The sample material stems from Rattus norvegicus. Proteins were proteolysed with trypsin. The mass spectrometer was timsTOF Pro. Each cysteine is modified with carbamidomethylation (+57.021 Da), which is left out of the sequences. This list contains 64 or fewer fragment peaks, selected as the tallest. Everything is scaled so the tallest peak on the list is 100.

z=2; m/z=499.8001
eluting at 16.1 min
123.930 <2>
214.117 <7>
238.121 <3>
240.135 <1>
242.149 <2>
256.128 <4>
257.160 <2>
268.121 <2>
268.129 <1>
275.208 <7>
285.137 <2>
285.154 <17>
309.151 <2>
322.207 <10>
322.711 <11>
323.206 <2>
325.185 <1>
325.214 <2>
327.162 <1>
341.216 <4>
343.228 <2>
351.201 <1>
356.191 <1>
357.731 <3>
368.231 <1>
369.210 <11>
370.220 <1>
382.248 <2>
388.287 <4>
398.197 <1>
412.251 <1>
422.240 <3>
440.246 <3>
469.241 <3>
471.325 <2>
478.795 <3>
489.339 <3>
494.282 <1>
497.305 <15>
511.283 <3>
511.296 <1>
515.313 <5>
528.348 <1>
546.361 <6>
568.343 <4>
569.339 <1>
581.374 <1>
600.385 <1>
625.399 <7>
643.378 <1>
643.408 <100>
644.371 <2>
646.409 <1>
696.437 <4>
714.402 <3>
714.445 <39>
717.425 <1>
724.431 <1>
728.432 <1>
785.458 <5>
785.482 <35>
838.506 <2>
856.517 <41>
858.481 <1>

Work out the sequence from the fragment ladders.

Precursor m/z = 499.8001, charge = 2+, neutral mass = 997.586 Da.

y series, reading in from the C-terminus, initial value water plus a proton (19.018):
y2 275.208: +256.190 = a mass that would fit K + K
y3 388.287: +113.079 = L/I
y4 489.339: +101.052 = T
y5 546.361: +57.022 = G
y6 643.408: +97.047 = P
y7 714.445: +71.037 = A
y8 785.482: +71.037 = A
y9 856.517: +71.035 = A
From the last y ion to the intact peptide (MH+): 142.08 = a mass that would fit A + A

b series, N-terminal residue first, counted from a proton (1.007):
b2 214.117: +213.110 = a gap that could be G + R, or N + V
b3 285.154: +71.037 = A
b4 356.191: +71.037 = A

Partial sequence: [142.08]AAAPGTL[256.190]. I and L are not distinguished.

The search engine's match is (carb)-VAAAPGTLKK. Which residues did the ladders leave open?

(carb)-V accounts for the 142.08 gap (calc. 142.074).
KK accounts for the 256.190 gap (calc. 256.190).
The whole peptide comes to 997.592 Da, against 997.586 measured.

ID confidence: highly likely
Annotated peaks:
214.117 b2
240.135 internal AAP
256.128 internal PGT
257.160 a3
275.208 y2
285.154 b3
322.207 y6 2+
327.162 internal APGT
356.191 b4
357.731 y7 2+
369.210 internal PGTL
388.287 y3
471.325 y4-H2O
489.339 y4
497.305 internal PGTLK
528.348 y5-H2O
546.361 y5
625.399 y6-H2O
643.408 y6
696.437 y7-H2O
714.445 y7
785.482 y8
838.506 y9-H2O
856.517 y9